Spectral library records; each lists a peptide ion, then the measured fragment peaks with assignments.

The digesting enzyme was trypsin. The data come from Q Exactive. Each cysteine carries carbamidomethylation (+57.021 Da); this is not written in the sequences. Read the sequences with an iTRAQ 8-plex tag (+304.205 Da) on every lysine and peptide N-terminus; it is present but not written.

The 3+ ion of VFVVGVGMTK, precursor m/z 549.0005
104.053 24 immonium M
110.071 21
129.102 27 int VG-CO
136.076 44
139.086 5
141.092 7
141.102 6
143.101 21
145.100 17
145.110 8
147.109 16
149.116 7
153.109 6
157.097 20 int VG
158.092 5
159.091 6
166.101 18
174.131 6
175.119 20
199.180 7
201.181 30
203.184 14
205.189 9
219.191 27
221.194 16
223.200 6
225.042 5
228.133 5
235.118 5
239.094 22
259.092 7
305.207 26 cleaved tag
325.708 9
341.218 5
369.061 5
403.752 5
404.196 13
404.275 66 b1
418.294 6
420.236 7
451.312 52 y1
477.019 42
499.333 9
545.299 15
551.343 100 b2
552.354 67 y2
590.326 6
598.287 6
622.417 15 a3
644.377 9
650.411 86 b3
740.419 36 y4
749.471 20 b4
806.501 46 b5
871.495 8
896.517 7 y6
962.581 18 b7
Chance of being right: 0.99

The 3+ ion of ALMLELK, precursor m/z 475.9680
101.071 4
102.055 22 immonium E
104.053 41 immonium M
110.071 10
129.102 8
130.086 3
136.076 16
139.087 6
141.093 7
141.102 7
143.100 18
145.099 6
145.110 11
147.108 10
149.116 7
153.109 12
157.097 3
159.091 10
159.103 4
161.110 4
165.117 7
166.102 16
174.130 4
175.119 4
197.127 6
201.183 40
203.183 15
205.189 12
211.144 3
215.120 7
215.139 15 int LE-CO
217.136 10
219.193 29
221.193 10
223.200 10
225.043 3
233.131 7
243.133 14 int LE
259.092 6
261.099 9
305.208 22 cleaved tag
312.184 6
346.025 24
348.251 4 a1
375.243 3
376.245 87 b1
398.202 3
418.294 11
451.314 91 y1
461.339 14 a2
462.983 11
468.270 4
488.330 4
489.330 100 b2
564.397 33 y2
592.373 10 a3
620.370 71 b3
622.364 3
675.427 3 y3-H2O
693.436 13 y3
733.457 15 b4
734.452 4
806.517 3 y4
862.490 9 b5
Chance of being right: 0.99

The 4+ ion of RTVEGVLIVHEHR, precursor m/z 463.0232
110.071 100 immonium H
112.087 5 immonium R-NH3
129.102 4 int GV-CO
136.075 23
139.086 4
141.093 7
141.102 9
143.101 12
145.099 5
145.109 10
147.107 15
153.108 22
157.097 4 int GV
158.092 5 y1-NH3
159.091 4
161.110 12
163.098 3
163.110 13
165.117 15
166.101 15
167.055 4
174.131 8
175.119 40 y1
185.164 3
188.110 3
201.182 33
203.183 5
205.190 9
215.121 3
219.193 23
221.104 4
221.193 10
223.200 5
233.131 4
234.123 4
257.092 4
261.099 4
267.108 10 int HE
289.642 11 y4 2+
305.208 14 cleaved tag
312.177 17 y2
323.219 13
359.028 28
360.026 25
404.279 5
424.246 24 b5 2+
430.086 4
441.218 19 y3
451.315 38
452.272 4
459.784 25
473.287 5
473.782 41 b6 2+
530.323 35 b7 2+
548.368 4
578.277 28 y4
677.344 11 y5
790.440 4
847.489 12 b5
918.555 4
946.541 17
947.557 4
1031.641 4 a7
1059.635 9 b7
Chance of being right: 0.99